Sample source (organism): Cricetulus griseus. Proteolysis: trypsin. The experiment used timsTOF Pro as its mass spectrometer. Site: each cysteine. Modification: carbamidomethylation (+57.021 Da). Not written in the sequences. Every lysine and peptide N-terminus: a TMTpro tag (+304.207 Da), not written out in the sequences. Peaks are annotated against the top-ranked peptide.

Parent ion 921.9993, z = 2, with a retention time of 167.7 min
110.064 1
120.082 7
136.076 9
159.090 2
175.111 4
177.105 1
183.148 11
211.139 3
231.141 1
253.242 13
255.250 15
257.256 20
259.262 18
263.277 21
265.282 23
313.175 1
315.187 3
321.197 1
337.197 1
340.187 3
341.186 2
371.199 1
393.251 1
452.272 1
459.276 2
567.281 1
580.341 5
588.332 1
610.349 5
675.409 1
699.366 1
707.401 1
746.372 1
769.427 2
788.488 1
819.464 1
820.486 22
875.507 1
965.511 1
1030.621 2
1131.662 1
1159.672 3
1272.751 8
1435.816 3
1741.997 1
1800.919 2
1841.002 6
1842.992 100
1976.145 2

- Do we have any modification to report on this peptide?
  Negative.

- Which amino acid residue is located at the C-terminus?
  It is asparagine (N).

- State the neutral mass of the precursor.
  With 1.00728 as the proton mass, (m/z − 1.00728) × 2 = 1841.984 Da.

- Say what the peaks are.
  610.349 b3 | 707.401 b4 | 820.486 b5 | 1030.621 b7 | 1159.672 b8 | 1272.751 b9 | 1435.816 b10 | 1131.662 a8 | 120.082 immonium F | 136.076 immonium Y

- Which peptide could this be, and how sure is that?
  FSAPLPLELYTSSN
How sure: fairly high
Alternatives: nothing close

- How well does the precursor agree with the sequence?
  Calculated m/z 921.9941 implies an error of +5.7 ppm.

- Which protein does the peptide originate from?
  Ubiquitin-associated and SH3 domain-containing protein B (A0A8C2MYV9), residues 147 to 160 (shared; other genes: 2).